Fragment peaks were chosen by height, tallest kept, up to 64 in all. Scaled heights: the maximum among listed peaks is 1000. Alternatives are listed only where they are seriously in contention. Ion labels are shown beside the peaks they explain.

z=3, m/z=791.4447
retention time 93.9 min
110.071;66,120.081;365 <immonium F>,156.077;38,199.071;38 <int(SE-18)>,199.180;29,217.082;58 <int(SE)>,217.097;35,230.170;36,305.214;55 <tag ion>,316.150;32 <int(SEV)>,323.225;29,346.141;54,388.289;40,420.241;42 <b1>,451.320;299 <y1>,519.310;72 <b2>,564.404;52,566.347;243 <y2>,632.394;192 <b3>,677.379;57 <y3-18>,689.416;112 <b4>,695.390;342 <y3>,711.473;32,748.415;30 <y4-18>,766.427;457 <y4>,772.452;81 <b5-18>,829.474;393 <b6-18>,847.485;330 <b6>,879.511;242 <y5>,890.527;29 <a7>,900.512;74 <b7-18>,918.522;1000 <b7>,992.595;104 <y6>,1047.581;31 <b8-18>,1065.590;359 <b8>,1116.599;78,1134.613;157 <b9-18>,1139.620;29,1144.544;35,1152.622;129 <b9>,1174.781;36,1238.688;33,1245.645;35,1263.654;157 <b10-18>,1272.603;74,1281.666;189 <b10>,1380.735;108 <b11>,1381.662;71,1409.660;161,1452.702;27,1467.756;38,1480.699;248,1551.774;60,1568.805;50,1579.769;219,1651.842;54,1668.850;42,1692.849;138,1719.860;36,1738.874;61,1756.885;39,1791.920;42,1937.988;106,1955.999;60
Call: [TMTpro]-DVLGTGAFSEVILAEDK[TMTpro]
Reliability: confident
Modified residues: a TMTpro tag on the N-terminus and a TMTpro tag on K17 | Precursor mass error: -0.4 ppm | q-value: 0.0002 | Species: Rattus norvegicus | Order taken from the database: T5-G6

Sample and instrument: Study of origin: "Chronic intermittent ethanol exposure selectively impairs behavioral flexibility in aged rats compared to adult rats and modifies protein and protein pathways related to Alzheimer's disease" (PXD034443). Origin (species): Rattus norvegicus. Sample details: material: hippocampus; time: aged (70 weeks old at start); tmt mix: ethanol gavage and water gavage rats; fraction: 24. The proteins had been digested by trypsin. The mass spectrometer used for acquisition was Q Exactive HF.